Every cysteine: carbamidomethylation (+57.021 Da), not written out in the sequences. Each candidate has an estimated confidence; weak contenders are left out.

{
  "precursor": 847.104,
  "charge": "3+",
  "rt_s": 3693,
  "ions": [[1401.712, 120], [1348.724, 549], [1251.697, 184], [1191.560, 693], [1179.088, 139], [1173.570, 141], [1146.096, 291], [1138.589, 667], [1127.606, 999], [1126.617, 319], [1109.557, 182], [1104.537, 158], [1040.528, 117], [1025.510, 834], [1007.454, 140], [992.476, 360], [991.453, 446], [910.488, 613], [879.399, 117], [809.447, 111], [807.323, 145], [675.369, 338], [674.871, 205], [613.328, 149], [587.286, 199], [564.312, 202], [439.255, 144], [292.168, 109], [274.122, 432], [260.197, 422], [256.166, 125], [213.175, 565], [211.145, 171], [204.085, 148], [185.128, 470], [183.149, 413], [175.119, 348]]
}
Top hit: AIASSM(ox)REELSPIIDTYKEEIK
Match confidence: almost certain
Chemical formula: C110H183N27O39S
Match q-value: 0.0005
Taxon: Dreissena polymorpha
Matched peaks:
183.149,internal PI-CO
185.128,b2
211.145,internal PI
256.166,b3
260.197,y2
292.168,internal YK
439.255,internal PIID
587.286,b11-H2O++
674.871,y11++
675.369,y11++ isotope
809.447,y6
910.488,y7
991.453,b9
1025.510,y8
1104.537,b10
1138.589,y9
1173.570,b11-H2O
1191.560,b11
1251.697,y10
1348.724,y11
1401.712,b13

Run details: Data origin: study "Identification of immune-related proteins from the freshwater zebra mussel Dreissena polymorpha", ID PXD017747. The sample material stems from Dreissena polymorpha. Digestion protease: trypsin. Which instrument? Q Exactive HF.